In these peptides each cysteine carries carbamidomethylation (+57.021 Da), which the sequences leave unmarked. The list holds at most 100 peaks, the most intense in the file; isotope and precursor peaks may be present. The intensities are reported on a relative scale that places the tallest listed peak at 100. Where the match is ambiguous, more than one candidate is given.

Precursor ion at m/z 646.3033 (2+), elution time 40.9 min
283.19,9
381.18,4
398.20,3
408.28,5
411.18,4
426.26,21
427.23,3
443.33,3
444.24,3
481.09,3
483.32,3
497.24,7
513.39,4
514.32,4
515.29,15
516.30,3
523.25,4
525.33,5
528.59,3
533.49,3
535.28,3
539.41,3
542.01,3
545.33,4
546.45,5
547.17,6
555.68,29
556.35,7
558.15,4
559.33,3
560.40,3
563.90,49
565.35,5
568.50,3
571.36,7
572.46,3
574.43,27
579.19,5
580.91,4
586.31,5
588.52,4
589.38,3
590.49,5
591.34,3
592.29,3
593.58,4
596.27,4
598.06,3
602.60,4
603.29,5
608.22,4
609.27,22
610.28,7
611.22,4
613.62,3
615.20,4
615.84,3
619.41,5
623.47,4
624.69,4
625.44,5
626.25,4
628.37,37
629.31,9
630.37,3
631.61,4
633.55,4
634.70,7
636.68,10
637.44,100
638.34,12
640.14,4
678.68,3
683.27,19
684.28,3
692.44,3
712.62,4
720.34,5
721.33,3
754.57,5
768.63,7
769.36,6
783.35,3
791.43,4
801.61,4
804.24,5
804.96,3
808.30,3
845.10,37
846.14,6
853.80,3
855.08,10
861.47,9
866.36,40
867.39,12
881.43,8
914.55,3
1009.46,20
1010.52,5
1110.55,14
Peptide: VTGPAPCPTQTY (99%)
Calculated monoisotopic mass: 1290.5914 Da
Explained intensity: 37%
Backbone bonds with an ion: 6 of 11
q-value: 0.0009
From protein: Protein KPLCE (KPLCE, Q5T750)
Specificity: one end was not made by the enzyme
Stretches of unproven order: V1-A5, P8-T9
Fragment assignments:
ion	m/z
parent-H2O++	637.44
y7	866.36
y5	609.27
b5	426.26
b10	1009.46
b7	683.27
b11	1110.55
y7 isotope	867.39
y2	283.19
b9	881.43
y5 isotope	610.28
y6	769.36
b5-H2O	408.28
b10 isotope	1010.52
y3	411.18
b6	523.25
a5	398.20
b7 isotope	684.28
y5-NH3	592.29
b5 isotope	427.23

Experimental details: Origin (species): Homo sapiens. The sample: method: Orbitrap Fusion Lumos, chymotrypsin digest, CID. Protease: chymotrypsin. Fragmentation method: CID. Fragment masses are of low resolution, good to about 0.5 m/z.